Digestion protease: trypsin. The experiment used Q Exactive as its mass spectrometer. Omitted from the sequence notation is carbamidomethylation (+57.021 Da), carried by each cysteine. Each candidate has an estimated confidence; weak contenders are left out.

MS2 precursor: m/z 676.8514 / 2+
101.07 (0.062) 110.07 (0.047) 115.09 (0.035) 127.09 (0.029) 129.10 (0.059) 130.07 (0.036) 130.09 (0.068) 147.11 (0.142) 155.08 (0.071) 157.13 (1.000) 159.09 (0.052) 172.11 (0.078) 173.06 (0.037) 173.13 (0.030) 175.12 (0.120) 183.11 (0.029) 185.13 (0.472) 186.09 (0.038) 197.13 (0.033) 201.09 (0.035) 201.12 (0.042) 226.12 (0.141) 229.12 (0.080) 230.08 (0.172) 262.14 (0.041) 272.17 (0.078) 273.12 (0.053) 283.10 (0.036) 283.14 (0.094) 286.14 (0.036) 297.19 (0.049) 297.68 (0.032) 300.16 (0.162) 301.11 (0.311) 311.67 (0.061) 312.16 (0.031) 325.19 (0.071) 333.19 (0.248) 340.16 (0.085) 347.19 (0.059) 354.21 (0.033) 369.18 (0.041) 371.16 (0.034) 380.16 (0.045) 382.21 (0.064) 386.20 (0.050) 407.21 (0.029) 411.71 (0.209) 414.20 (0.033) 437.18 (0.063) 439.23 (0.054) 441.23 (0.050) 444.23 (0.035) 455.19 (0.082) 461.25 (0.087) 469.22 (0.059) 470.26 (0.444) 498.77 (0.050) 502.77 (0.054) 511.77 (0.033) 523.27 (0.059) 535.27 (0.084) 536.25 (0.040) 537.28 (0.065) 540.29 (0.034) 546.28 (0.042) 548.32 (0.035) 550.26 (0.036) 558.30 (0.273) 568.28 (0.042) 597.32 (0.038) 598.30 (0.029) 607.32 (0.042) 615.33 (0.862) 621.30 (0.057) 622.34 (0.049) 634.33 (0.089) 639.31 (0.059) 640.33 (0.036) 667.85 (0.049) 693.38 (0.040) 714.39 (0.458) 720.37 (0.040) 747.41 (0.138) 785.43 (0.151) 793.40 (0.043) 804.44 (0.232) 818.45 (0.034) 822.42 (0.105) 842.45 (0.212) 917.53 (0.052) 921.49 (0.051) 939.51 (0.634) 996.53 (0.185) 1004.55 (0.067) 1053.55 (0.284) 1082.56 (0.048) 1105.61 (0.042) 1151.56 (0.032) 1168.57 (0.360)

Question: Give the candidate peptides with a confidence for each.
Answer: ALDGGPGAVGPQWK
Match probability: 99%

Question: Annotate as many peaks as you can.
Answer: 101.07: immonium Q, 127.09: GP-CO internal, 129.10: y1-H2O, 130.09: y1-NH3, 147.11: y1, 155.08: GP internal, 157.13: a2, 159.09: immonium W, 173.06: DG internal, 185.13: b2, 201.12: LD-CO internal, 226.12: PQ internal, 229.12: LD internal, 230.08: DGG internal, 283.14: GPQ internal, 286.14: LDG internal, 300.16: b3, 325.19: PGAV internal, 333.19: y2, 382.21: VGPQ internal, 386.20: a5, 414.20: b5, 444.23: y3-NH3, 461.25: y3, 469.22: GPQW internal, 470.26: y9^2, 498.77: y10^2, 550.26: b7-H2O, 558.30: y4, 598.30: y5-NH3, 615.33: y5, 621.30: b8-H2O, 639.31: b8, 667.85: prec-H2O^2, 714.39: y6, 720.37: b9-H2O, 785.43: y7, 842.45: y8, 939.51: y9, 996.53: y10, 1053.55: y11, 1151.56: y12-NH3, 1168.57: y12

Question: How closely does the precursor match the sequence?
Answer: Calculated m/z 676.8515 implies an error of -0.1 ppm.

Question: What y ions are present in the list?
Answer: y1, y2, y3, y4, y5, y6, y7, y8, y9, y10, y11 and y12.

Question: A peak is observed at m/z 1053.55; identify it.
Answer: The ion at m/z 1053.55 is y11, corresponding to the last 11 residues (GGPGAVGPQWK), charge 1+.